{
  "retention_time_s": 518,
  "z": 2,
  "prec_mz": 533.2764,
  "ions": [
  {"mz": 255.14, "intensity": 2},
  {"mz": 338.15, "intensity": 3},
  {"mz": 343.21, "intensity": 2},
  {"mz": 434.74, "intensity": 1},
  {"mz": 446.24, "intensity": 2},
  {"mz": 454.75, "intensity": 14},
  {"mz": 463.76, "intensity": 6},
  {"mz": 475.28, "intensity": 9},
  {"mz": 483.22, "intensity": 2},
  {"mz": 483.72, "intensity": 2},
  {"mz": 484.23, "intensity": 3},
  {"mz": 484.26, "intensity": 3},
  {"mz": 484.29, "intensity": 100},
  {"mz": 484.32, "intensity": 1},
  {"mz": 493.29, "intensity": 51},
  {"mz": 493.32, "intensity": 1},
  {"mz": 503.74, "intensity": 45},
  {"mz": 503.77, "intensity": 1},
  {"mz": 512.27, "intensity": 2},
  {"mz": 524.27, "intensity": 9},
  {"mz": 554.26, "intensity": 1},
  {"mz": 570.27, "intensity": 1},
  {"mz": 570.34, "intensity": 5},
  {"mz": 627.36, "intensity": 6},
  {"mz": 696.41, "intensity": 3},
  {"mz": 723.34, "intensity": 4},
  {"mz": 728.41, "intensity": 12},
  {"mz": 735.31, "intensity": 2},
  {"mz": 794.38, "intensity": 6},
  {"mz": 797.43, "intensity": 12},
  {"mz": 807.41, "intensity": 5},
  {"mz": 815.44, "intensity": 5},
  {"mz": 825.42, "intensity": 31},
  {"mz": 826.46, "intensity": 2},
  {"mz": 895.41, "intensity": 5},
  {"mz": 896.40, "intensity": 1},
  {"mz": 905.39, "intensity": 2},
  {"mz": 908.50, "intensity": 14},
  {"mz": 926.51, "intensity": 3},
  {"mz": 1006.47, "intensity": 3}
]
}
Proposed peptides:
#1 RQGDHLSPGV | 60%
Interpreted peaks:
794.38 b(7)
524.27 precursor-H2O^2+

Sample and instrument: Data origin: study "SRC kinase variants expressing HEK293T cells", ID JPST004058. The sample comes from Homo sapiens. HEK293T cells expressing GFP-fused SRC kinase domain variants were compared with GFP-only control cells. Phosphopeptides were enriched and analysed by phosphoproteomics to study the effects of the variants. Digest: trypsin.